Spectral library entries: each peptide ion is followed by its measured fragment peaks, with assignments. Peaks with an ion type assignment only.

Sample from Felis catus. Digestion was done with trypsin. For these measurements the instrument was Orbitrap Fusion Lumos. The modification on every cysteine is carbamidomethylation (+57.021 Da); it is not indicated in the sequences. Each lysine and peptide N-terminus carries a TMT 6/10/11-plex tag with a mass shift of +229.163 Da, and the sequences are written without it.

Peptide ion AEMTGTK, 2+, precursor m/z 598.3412
> m=230.169;h=100 (cleaved tag)
> m=273.212;h=12 (a1)
> m=301.206;h=25 (b1)
> m=376.275;h=43 (y1)
> m=402.254;h=9 (a2)
> m=430.249;h=34 (b2)
> m=477.322;h=9 (y2)
> m=534.345;h=18 (y3)
> m=561.290;h=19 (b3)
> m=589.338;h=15 (precursor-H2O(2+))
> m=635.391;h=17 (y4)
> m=662.337;h=13 (b4)
> m=766.431;h=22 (y5)
> m=820.403;h=9 (b6)
> m=895.473;h=22 (y6)
Reliability: high, 99%

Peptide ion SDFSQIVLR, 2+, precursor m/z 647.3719
> m=120.080;h=20 (Imm-F)
> m=158.092;h=11 (y1-NH3)
> m=175.118;h=51 (y1)
> m=230.170;h=100 (cleaved tag)
> m=288.202;h=8 (y2)
> m=432.228;h=26 (b2)
> m=638.366;h=15 (precursor-H2O(2+))
> m=794.386;h=43 (b5)
> m=862.509;h=17 (y7)
> m=907.470;h=21 (b6)
> m=977.537;h=11 (y8)
> m=1006.541;h=17 (b7)
Reliability: high, 99%

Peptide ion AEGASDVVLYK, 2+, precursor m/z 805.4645
> m=230.169;h=100 (cleaved tag)
> m=273.211;h=7 (a1)
> m=376.275;h=50 (y1)
> m=430.250;h=7 (b2)
> m=539.338;h=17 (y2)
> m=558.307;h=6 (b4)
> m=652.421;h=19 (y3)
> m=751.489;h=9 (y4)
> m=760.365;h=33 (b6)
> m=859.430;h=15 (b7)
> m=958.500;h=20 (b8)
> m=1052.615;h=7 (y7)
> m=1071.582;h=10 (b9)
> m=1180.674;h=9 (y9)
Reliability: high, 99%

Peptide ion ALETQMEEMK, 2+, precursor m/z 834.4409
> m=230.170;h=100 (cleaved tag)
> m=301.207;h=57 (b1)
> m=376.275;h=45 (y1)
> m=507.314;h=37 (y2)
> m=543.333;h=52 (b3)
> m=636.355;h=30 (y3)
> m=772.438;h=27 (b5)
> m=825.437;h=40 (precursor-H2O(2+))
> m=896.434;h=21 (y5)
> m=1024.506;h=17 (y6)
> m=1032.520;h=29 (b7)
> m=1125.542;h=36 (y7)
> m=1254.586;h=21 (y8)
Reliability: high, 99%

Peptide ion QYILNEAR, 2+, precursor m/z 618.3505
> m=136.075;h=8 (Imm-Y)
> m=158.092;h=13 (y1-NH3)
> m=175.118;h=47 (y1)
> m=230.170;h=100 (cleaved tag)
> m=246.156;h=65 (y2)
> m=330.233;h=13 (a1)
> m=358.228;h=29 (b1)
> m=521.292;h=27 (b2)
> m=634.375;h=40 (b3)
> m=747.461;h=25 (b4)
> m=861.501;h=24 (b5)
> m=878.473;h=32 (y7)
> m=962.546;h=12 (a6)
> m=990.543;h=26 (b6)
Reliability: high, 99%

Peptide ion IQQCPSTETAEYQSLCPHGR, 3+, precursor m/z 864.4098
> m=110.071;h=14 (Imm-H)
> m=136.075;h=23 (Imm-Y)
> m=230.169;h=51 (cleaved tag)
> m=466.251;h=65 (y4)
> m=471.312;h=27 (b2)
> m=599.370;h=59 (b3)
> m=626.282;h=54 (y5)
> m=739.363;h=22 (y6)
> m=759.401;h=100 (b4)
> m=826.396;h=76 (y7)
> m=943.482;h=23 (b6)
> m=954.452;h=34 (y8)
> m=1117.510;h=29 (y9)
> m=1246.557;h=27 (y10)
Reliability: high, 99%